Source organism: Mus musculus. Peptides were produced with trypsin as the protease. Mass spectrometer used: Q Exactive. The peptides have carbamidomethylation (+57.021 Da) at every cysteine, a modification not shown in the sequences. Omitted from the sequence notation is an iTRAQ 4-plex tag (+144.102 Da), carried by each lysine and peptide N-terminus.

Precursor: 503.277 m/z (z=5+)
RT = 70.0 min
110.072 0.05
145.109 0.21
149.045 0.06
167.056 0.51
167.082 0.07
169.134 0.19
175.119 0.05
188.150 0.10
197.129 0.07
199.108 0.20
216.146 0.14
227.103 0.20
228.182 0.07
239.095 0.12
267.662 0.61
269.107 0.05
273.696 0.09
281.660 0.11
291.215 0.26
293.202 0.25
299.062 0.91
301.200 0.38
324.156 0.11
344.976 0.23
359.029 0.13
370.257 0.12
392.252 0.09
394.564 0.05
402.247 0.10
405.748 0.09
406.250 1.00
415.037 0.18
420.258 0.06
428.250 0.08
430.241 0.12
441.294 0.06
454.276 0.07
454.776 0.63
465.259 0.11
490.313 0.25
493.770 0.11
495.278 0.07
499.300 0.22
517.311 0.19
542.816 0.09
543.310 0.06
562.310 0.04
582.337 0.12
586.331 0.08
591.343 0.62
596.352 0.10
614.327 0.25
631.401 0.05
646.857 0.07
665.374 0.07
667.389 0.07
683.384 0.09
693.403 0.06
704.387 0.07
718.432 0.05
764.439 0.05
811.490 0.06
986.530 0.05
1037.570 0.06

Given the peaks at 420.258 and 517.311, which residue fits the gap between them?
It works out to 97.053, which fits proline (P) (residue mass 97.053).

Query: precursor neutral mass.
A neutral mass of 2511.349 Da follows from (m/z − 1.00728) × 5.

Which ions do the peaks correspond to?
  291.215 y1
  420.258 y2
  517.311 y3
  216.146 b1
  293.202 b3^2
  811.490 b5
  406.250 b5^2
  454.776 b6^2
  402.247 y2-18
  499.300 y3-18
  586.331 y4-98
  683.384 y5-98
  542.816 y7-98^2
  591.343 y8-98^2
  704.387 y10-98^2
  188.150 a1
  324.156 internal PEP
  596.352 internal PKPE
  693.403 internal PKPEP
  145.109 cleaved tag

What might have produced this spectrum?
{"APKPEPVPEPKEPS(+79.97)PEK": 0.99}

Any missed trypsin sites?
n = 1; after K11.

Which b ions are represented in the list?
b1, b3, b5 and b6.

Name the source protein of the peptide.
Serine/arginine repetitive matrix protein 1 (Srrm1, Q52KI8), residues 247 to 263.